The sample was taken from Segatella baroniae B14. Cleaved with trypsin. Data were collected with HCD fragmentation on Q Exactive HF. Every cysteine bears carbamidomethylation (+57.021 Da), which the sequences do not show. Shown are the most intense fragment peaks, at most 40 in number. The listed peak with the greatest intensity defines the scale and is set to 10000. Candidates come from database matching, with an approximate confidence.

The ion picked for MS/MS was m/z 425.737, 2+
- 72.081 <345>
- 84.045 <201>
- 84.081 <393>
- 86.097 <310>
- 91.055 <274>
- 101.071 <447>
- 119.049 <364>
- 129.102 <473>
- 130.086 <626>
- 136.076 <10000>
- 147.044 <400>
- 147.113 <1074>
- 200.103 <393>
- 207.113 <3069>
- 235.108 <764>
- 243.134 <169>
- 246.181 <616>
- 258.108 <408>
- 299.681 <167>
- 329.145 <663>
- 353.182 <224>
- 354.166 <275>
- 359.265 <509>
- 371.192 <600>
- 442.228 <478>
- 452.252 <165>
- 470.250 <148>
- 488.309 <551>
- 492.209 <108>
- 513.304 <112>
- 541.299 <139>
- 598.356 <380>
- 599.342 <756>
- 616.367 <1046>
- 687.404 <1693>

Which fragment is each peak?
72.08	Imm-V
84.05	Imm-E-H2O
84.08	Imm-K-NH3
86.10	Imm-L/I
101.07	Imm-Q
129.10	y1-H2O
130.09	y1-NH3
136.08	Imm-Y
147.11	y1
200.10	internal AQ
207.11	a2
235.11	b2
243.13	internal EL
246.18	y2
258.11	internal QE
299.68	y5-H2O²⁺
329.15	internal AQE
353.18	internal QEL-H2O
359.27	y3
371.19	internal QEL
442.23	internal AQEL
488.31	y4
492.21	b4
598.36	y5-H2O
599.34	y5-NH3
616.37	y5
687.40	y6

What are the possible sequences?
YAQELVK, probability 0.99